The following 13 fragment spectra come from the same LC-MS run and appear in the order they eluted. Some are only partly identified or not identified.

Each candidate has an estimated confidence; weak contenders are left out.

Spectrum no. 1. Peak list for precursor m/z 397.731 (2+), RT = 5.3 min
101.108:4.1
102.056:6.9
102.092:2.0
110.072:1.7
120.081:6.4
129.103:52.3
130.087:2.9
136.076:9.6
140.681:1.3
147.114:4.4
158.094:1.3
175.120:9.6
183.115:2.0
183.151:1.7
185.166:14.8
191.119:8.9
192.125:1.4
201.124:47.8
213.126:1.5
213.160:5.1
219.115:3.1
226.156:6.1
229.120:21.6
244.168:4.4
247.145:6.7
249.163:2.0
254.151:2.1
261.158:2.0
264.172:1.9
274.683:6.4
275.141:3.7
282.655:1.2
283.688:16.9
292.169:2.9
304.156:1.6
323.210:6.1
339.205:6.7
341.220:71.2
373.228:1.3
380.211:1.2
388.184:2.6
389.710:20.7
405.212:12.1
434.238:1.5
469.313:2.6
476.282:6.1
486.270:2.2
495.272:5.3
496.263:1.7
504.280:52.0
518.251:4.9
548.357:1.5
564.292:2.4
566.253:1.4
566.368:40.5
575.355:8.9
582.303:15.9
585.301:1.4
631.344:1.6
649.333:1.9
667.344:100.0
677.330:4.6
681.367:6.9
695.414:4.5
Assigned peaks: 101.108 is immonium K, 110.072 is immonium H, 129.103 is y1-H2O, 130.087 is y1-NH3, 147.114 is y1, 185.166 is a2, 213.160 is b2, 261.158 is y3, 282.655 is y6-H2O^2+, 495.272 is y5, 564.292 is y6-H2O, 582.303 is y6, 681.367 is y7
Peptide call: LVSPHGGK
Assignment confidence: 0.90
Also possible: none
PTMs: none

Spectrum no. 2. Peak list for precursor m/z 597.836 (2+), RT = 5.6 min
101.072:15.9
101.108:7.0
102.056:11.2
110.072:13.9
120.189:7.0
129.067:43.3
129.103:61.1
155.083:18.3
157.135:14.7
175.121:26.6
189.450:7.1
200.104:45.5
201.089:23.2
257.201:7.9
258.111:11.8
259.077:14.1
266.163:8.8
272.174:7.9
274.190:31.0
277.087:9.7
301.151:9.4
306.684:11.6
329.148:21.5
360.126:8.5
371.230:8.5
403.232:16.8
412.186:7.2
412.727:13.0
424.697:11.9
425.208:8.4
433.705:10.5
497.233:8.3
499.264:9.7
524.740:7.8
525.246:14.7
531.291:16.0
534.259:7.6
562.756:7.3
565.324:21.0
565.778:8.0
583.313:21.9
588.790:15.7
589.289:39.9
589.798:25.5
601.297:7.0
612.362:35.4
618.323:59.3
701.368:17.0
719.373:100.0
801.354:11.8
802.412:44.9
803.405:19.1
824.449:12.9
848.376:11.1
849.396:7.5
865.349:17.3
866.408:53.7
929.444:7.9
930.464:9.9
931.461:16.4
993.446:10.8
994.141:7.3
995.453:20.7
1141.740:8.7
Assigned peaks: 101.108 is a1, 102.056 is immonium E, 175.121 is y1, 272.174 is y2, 306.684 is y5^2+, 371.230 is b3, 412.727 is y7^2+, 583.313 is b5, 612.362 is y5, 824.449 is y7
Peptide call: KIEPDPSRPR
Assignment confidence: 0.90
Also possible: none
PTMs: none
Apparently also in the isolation window: AGAEM(ox)TSQEVR (2+), giving 129.067 is b2, 200.104 is b3, 274.190 is y2, 329.148 is b4, 403.232 is y3, 531.291 is y4, 618.323 is y5, 719.373 is y6, 866.408 is y7, 995.453 is y8

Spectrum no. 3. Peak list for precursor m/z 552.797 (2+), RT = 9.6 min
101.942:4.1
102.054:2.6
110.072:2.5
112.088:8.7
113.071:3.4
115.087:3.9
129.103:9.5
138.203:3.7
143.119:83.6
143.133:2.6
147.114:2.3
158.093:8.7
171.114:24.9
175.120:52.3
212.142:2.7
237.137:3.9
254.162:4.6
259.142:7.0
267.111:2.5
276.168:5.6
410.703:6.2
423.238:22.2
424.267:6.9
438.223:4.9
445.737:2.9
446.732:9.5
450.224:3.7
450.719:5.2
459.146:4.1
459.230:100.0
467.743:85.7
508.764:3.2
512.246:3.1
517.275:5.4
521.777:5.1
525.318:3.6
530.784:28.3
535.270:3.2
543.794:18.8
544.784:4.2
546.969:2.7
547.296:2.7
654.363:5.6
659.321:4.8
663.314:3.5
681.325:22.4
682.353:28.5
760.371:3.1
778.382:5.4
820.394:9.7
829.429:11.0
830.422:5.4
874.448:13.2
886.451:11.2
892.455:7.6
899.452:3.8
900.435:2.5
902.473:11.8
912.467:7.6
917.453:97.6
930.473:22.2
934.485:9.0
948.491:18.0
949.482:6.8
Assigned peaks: 112.088 is immonium R-NH3, 143.119 is a2, 158.093 is y1-NH3, 171.114 is b2, 175.120 is y1, 254.162 is internal PR, 259.142 is y2-NH3, 276.168 is y2, 410.703 is y6-NH3^2+, 423.238 is y3, 424.267 is b4, 459.230 is y7-NH3^2+, 467.743 is y7^2+, 508.764 is y8-NH3^2+, 512.246 is internal PREE, 517.275 is y8^2+, 543.794 is precursor-H2O^2+, 654.363 is a6, 659.321 is internal PREEF, 663.314 is y5-H2O, 681.325 is y5, 682.353 is b6, 760.371 is internal PREEFT, 820.394 is y6-NH3, 829.429 is b7, 902.473 is a8, 912.467 is b8-H2O, 917.453 is y7-NH3, 930.473 is b8, 934.485 is y7
Peptide call: AVPREEFTR
Assignment confidence: 0.99
Also possible: none
PTMs: none

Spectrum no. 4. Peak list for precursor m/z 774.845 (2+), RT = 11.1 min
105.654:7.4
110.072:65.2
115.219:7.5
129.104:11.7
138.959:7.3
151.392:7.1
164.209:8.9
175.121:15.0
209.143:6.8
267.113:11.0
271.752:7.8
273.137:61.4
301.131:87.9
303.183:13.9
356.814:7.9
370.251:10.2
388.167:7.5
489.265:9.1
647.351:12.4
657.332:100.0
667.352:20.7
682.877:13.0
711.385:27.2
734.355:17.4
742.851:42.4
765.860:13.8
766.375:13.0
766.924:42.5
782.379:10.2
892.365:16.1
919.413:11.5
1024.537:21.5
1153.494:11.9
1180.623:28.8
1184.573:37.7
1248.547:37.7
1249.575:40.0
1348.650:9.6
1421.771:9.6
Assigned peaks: 110.072 is immonium H, 175.121 is y1, 273.137 is a2, 301.131 is b2, 303.183 is y2, 388.167 is b3, 657.332 is y6, 742.851 is precursor-CH4SO^2+, 892.365 is b7, 919.413 is y8, 1248.547 is y11
Peptide call: HYSLEM(ox)DPAGEQR
Assignment confidence: 0.90
Also possible: none
PTMs: oxidation on M6

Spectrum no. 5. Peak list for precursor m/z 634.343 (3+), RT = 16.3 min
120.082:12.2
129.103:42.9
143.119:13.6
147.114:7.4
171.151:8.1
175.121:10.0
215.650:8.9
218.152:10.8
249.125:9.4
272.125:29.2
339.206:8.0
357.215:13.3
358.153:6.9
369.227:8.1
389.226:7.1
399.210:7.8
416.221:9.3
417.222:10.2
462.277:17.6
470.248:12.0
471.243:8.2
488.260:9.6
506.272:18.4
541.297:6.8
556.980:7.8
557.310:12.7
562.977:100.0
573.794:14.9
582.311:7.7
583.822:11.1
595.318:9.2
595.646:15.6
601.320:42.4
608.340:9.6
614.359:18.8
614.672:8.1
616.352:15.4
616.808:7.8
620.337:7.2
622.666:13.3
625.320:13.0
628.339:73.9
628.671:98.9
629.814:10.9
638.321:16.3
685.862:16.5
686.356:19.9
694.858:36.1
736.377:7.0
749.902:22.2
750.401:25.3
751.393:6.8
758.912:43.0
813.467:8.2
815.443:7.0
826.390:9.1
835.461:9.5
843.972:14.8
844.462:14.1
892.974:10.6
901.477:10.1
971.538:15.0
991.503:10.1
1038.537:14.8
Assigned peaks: 175.121 is y1, 215.650 is y3^2+, 272.125 is b3, 562.977 is y15^3+, 573.794 is y10^2+, 601.320 is y16^3+, 616.352 is y5, 628.339 is precursor-H2O^3+, 628.671 is precursor-NH3^3+, 629.814 is y11-NH3^2+, 638.321 is y11^2+, 685.862 is y12-H2O^2+, 686.356 is y12-NH3^2+, 694.858 is y12^2+, 736.377 is b14^2+, 749.902 is y13-H2O^2+, 750.401 is y13-NH3^2+, 758.912 is y13^2+, 815.443 is y14^2+, 835.461 is y15-NH3^2+, 843.972 is y15^2+, 892.974 is y16-NH3^2+, 901.477 is y16^2+
Peptide call: VDGIKLEGGREMADRVR
Assignment confidence: 0.99
Also possible: none
PTMs: none

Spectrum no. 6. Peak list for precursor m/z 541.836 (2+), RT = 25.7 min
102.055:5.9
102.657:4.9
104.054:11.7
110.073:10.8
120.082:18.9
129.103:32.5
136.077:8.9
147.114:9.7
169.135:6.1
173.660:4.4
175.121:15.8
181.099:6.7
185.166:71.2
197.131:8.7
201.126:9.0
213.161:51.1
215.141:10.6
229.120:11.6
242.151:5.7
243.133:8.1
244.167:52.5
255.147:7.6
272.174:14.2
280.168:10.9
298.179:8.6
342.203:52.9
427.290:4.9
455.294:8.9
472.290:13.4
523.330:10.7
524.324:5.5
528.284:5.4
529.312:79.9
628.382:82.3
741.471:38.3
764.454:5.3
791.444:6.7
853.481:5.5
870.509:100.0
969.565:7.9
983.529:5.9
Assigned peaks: 102.055 is immonium E, 175.121 is y1, 185.166 is a2, 201.126 is internal SL, 213.161 is b2, 215.141 is internal EI-CO, 229.120 is internal VE, 243.133 is internal EI, 255.147 is y2-NH3, 272.174 is y2, 280.168 is internal SLP-H2O, 298.179 is internal SLP, 342.203 is b3, 455.294 is b4, 472.290 is y4, 529.312 is y5, 628.382 is y6, 741.471 is y7, 853.481 is y8-NH3, 870.509 is y8
Peptide call: LVEIVGSLPR
Assignment confidence: 0.99
Also possible: none
PTMs: none

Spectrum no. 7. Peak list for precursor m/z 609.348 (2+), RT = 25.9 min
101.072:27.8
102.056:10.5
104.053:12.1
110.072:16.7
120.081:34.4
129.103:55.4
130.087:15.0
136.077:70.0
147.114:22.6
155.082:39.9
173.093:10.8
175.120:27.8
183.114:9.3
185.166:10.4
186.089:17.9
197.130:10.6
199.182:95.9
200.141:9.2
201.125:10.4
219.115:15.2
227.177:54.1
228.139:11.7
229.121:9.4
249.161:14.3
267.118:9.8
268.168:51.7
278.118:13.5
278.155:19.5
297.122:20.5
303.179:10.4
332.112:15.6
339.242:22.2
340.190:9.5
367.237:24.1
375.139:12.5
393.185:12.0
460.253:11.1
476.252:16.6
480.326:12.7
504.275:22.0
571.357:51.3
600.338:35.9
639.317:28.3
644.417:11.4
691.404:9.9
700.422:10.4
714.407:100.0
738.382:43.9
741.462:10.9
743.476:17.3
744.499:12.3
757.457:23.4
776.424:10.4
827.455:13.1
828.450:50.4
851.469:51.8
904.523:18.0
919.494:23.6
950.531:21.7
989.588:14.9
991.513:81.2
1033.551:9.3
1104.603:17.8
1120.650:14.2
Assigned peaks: 102.056 is immonium E, 129.103 is y1-H2O, 130.087 is y1-NH3, 136.077 is immonium Y, 147.114 is y1, 199.182 is a2, 227.177 is b2, 340.190 is internal PIE, 504.275 is b4, 600.338 is precursor-H2O^2+, 714.407 is b6, 828.450 is y7, 991.513 is y8, 1104.603 is y9
Peptide call: LLYNPIEVEK
Assignment confidence: 0.95
Also possible: none
PTMs: none
Apparently also in the isolation window: PGLVLVYTGNGK (2+), giving 155.082 is b2, 268.168 is b3, 367.237 is b4, 476.252 is y5, 639.317 is y6, 738.382 is y7, 851.469 is y8, 950.531 is y9

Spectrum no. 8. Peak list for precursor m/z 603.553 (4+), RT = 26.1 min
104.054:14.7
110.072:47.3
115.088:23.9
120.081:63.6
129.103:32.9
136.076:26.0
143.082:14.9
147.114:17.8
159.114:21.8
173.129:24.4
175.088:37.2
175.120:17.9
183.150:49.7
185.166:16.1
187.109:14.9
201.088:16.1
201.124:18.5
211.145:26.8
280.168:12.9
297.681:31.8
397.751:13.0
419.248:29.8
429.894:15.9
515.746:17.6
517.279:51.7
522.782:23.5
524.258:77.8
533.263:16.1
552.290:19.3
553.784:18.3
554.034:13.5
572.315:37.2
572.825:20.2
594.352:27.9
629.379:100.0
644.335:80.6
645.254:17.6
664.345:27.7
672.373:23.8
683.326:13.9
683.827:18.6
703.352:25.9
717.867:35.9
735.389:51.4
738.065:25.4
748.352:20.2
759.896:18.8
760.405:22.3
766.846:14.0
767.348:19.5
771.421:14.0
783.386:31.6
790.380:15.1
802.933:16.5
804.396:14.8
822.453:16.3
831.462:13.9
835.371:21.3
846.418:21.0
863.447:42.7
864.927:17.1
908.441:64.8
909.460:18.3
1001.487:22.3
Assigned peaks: 104.054 is immonium M, 110.072 is immonium H, 120.081 is immonium F, 175.120 is y1, 419.248 is y3, 629.379 is y5, 645.254 is b6, 766.846 is b14^2+, 767.348 is b14^2+ isotope, 771.421 is y13^2+, 835.371 is b15^2+
Peptide call: TMHAGM(ox)PQGPEHELHIPLPFR
Assignment confidence: 0.55
Also possible: TM(ox)HAGMPQGPEHELHIPLPFR 0.35

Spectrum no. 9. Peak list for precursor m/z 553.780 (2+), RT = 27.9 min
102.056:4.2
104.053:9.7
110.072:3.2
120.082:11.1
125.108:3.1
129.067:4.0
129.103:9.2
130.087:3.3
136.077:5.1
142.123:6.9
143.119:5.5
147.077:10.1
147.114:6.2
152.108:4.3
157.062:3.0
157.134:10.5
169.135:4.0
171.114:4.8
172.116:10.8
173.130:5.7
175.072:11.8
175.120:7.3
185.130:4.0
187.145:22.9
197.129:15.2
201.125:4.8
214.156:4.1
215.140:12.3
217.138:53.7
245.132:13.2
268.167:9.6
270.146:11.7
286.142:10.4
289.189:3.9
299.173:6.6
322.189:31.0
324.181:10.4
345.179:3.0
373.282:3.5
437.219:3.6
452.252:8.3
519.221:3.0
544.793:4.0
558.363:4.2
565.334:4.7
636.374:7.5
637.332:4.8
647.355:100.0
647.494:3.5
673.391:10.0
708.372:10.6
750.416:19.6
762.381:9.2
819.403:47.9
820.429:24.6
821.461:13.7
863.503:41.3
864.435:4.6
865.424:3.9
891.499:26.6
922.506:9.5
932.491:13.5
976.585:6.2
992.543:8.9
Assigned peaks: 120.082 is immonium F, 147.077 is a2, 157.062 is b2-H2O, 175.072 is b2, 175.120 is y1, 270.146 is b3-H2O, 286.142 is internal LGD, 322.189 is y2, 324.181 is y5^2+, 345.179 is b4, 437.219 is y3, 647.355 is y5, 762.381 is y6, 819.403 is y7, 932.491 is y8
Peptide call: SSLGDPLDFR
Assignment confidence: 0.99
Also possible: none
PTMs: none
Apparently also in the isolation window: AITLADAIYR (2+), giving 185.130 is b2, 637.332 is y5, 708.372 is y6, 821.461 is y7, 922.506 is y8

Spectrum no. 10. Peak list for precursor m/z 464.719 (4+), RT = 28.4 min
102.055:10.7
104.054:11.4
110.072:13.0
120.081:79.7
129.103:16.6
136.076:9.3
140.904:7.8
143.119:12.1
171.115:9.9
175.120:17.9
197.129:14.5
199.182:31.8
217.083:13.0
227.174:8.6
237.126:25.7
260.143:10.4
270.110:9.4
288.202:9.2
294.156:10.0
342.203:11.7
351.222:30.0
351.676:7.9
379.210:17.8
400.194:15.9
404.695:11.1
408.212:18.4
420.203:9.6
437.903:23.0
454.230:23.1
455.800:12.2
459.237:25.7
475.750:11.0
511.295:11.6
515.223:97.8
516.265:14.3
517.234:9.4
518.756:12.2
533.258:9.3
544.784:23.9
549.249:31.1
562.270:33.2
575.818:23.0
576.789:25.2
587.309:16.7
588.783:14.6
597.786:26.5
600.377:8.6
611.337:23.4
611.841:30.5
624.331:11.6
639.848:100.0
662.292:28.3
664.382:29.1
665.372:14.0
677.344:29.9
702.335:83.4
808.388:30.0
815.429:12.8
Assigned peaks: 102.055 is immonium E, 104.054 is immonium M, 120.081 is immonium F, 175.120 is y1, 400.194 is b3, 404.695 is y6^2+, 420.203 is y3, 454.230 is y7^2+, 515.223 is b4, 518.756 is y8^2+, 549.249 is y4, 562.270 is y9^2+, 588.783 is y10-H2O^2+, 597.786 is y10^2+, 662.292 is b5, 677.344 is y5, 808.388 is y6
Peptide call: RQDDFASEVMKEMNR
Assignment confidence: 0.99
Also possible: none
PTMs: none

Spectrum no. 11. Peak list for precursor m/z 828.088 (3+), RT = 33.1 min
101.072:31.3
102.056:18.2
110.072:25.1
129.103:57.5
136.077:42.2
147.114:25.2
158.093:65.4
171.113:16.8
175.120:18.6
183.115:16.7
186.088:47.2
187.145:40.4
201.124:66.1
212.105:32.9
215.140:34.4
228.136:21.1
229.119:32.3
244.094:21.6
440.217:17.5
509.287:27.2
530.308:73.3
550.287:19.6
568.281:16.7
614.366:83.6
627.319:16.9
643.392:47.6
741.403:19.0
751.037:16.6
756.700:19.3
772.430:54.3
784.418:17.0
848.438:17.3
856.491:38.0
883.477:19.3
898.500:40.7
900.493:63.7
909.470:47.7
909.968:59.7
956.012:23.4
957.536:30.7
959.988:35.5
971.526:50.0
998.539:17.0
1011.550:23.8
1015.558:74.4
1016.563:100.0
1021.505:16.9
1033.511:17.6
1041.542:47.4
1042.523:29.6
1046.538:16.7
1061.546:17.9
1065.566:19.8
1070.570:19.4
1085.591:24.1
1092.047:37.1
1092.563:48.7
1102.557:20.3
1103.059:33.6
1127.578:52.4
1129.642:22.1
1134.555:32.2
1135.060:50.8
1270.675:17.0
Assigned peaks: 101.072 is immonium Q, 102.056 is immonium E, 136.077 is immonium Y, 158.093 is y1-NH3, 175.120 is y1, 187.145 is a2, 215.140 is b2, 530.308 is y5, 568.281 is internal FKYE, 643.392 is y6, 772.430 is y7, 883.477 is y15^2+, 900.493 is y8, 971.526 is y9, 1021.505 is y17^2+, 1102.557 is y19-CH4SO^2+, 1103.059 is y19-CH4SO^2+ isotope, 1134.555 is y19^2+, 1135.060 is y19^2+ isotope
Peptide call: LTPEM(ox)EQFKYEVAQEIGIANR
Assignment confidence: 0.90
Also possible: none
PTMs: oxidation on M5

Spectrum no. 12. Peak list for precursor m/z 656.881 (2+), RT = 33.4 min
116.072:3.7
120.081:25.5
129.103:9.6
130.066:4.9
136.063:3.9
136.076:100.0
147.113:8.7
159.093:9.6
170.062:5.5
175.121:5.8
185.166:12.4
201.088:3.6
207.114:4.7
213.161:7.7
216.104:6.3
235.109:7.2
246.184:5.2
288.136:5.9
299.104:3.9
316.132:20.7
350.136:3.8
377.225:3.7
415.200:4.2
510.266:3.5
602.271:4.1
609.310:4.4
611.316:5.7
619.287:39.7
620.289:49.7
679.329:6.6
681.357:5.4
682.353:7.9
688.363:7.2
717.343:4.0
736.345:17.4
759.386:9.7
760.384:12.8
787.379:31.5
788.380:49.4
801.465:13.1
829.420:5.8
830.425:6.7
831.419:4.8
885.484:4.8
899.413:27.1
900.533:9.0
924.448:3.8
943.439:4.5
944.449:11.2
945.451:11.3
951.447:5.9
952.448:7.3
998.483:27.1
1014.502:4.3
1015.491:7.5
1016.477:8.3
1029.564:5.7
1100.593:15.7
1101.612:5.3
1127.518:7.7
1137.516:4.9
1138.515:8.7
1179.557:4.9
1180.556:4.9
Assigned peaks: 175.121 is y1, 185.166 is a2, 213.161 is b2, 688.363 is y6, 801.465 is y7, 900.533 is y8, 1029.564 is y9, 1100.593 is y10
Peptide call: LVAEVIDELGVR
Assignment confidence: 0.90
Also possible: none
PTMs: none

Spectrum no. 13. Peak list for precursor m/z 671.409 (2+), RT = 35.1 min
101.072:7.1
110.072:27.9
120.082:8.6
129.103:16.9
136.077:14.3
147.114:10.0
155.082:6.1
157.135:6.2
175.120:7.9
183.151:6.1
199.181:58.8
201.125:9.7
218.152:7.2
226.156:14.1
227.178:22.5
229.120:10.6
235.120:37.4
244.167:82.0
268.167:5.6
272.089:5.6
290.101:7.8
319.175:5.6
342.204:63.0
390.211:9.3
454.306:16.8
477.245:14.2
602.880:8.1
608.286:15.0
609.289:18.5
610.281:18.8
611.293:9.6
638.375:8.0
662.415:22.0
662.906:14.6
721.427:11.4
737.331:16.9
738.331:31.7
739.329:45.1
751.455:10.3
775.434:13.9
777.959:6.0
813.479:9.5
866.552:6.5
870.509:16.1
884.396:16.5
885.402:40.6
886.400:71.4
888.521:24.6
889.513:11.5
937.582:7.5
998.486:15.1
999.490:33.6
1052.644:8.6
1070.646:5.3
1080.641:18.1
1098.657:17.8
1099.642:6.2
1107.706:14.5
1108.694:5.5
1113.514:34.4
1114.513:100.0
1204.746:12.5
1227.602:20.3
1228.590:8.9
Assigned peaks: 110.072 is immonium H, 129.103 is y1-H2O, 147.114 is y1, 226.156 is y2-H2O, 235.120 is b2, 244.167 is y2, 268.167 is internal PGI, 454.306 is y4, 602.880 is y11^2+, 638.375 is internal PGIAWL, 662.415 is precursor-H2O^2+, 662.906 is precursor-NH3^2+, 775.434 is b7, 866.552 is y7, 870.509 is b8-H2O, 888.521 is b8, 937.582 is y8, 1080.641 is b10-H2O, 1098.657 is b10, 1107.706 is y10, 1204.746 is y11
Peptide call: HPGIAWLLPIPK
Assignment confidence: 0.99
Also possible: none
PTMs: none
Apparently also in the isolation window: ILDLFEMSAGSR (2+), giving 175.120 is y1, 227.178 is b2, 319.175 is y3, 342.204 is b3, 390.211 is y4, 477.245 is y5, 608.286 is y6, 737.331 is y7, 884.396 is y8

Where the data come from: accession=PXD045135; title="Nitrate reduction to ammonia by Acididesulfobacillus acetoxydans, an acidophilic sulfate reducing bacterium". The origin of the sample is Acididesulfobacillus acetoxydans. The sample: strain: DSM 29876; material: cells; medium: anoxic basal medium with glycerol and yeast extract; time: mid-exponential phase; treatment: nitrate as electron acceptor (20 mM nitrate). Cleavage enzyme: trypsin. These are HCD spectra acquired on Orbitrap Exploris 480.